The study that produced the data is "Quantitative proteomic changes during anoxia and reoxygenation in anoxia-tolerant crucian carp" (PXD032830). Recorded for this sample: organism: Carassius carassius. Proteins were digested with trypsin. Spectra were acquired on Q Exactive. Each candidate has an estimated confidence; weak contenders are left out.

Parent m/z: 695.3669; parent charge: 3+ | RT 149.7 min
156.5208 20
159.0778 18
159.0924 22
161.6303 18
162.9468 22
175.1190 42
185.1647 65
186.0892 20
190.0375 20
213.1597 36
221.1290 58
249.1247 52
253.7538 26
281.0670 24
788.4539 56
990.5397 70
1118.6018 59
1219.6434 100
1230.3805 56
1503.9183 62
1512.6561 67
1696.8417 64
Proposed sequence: VITFEQFTQAMAELATKR
Chance of being right: 90%
Formula: C93H150N24O28S | Precursor error: +0.8 ppm | Matched intensity: 49% | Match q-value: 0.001 | Order not shown by the fragments: V1-I2, T3-F7, A10-K17
Fragment matches: [(175.1190, "y1"), (990.5397, "y9"), (1118.6018, "y10"), (1219.6434, "y11"), (213.1597, "b2"), (185.1647, "a2"), (221.1290, "internal TF-CO"), (249.1247, "internal TF")]